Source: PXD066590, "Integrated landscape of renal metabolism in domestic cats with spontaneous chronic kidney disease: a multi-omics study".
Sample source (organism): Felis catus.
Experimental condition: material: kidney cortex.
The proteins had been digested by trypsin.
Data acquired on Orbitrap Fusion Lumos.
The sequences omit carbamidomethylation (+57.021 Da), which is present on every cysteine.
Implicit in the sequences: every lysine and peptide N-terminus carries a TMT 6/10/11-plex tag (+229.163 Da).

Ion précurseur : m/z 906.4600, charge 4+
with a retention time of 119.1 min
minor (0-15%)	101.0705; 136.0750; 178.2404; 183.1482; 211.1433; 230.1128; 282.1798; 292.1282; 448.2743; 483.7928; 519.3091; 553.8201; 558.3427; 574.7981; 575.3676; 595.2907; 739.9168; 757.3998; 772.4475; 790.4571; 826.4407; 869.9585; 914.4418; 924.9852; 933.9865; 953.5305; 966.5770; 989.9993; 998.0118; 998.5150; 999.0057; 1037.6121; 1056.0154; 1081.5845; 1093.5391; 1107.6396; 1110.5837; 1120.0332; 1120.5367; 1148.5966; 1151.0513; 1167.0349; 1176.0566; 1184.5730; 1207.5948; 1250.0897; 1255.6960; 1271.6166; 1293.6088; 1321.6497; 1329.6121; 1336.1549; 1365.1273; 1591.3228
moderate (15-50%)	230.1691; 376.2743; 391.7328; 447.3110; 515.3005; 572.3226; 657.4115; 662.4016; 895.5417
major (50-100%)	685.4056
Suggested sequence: VADGLPLAASMQEDEQ[Deamidated]SGRDLQQYQSQAK
Estimated probability: 65%
Not ruled out: VADGLPLAASMQEDEQSGRDLQ[Deamidated]QYQSQAK 10%; something else 25%
Measured neutral mass: 3621.811 Da
Peak assignments under the best match: 685.4056 is b5, 662.4016 is y4, 447.3110 is y2, 376.2743 is y1, 230.1691 is whole tag, 572.3226 is b4, 515.3005 is b3, 895.5417 is b7, 657.4115 is a5, 966.5770 is b8, 790.4571 is y5, 282.1798 is int(PLA), 136.0750 is Y immonium, 575.3676 is y3, 1176.0566 is y18-NH3²⁺, 1037.6121 is b9, 1056.0154 is y16²⁺, 1151.0513 is b20²⁺, 1120.5367 is y17²⁺, 211.1433 is int(LP), 183.1482 is int(LP-CO), 1271.6166 is b22²⁺, 933.9865 is y14²⁺, 1184.5730 is y18²⁺, 1081.5845 is y7, 1207.5948 is b21²⁺, 1293.6088 is y20²⁺, 998.5150 is y15²⁺, 101.0705 is Q immonium, 953.5305 is y6, 1250.0897 is y19²⁺, 989.9993 is y15-NH3²⁺, 558.3427 is y3-NH3, 772.4475 is y5-H2O, 292.1282 is int(QY), 230.1128 is int(AAS), 924.9852 is y14-H2O²⁺, 1093.5391 is b19²⁺, 1255.6960 is b11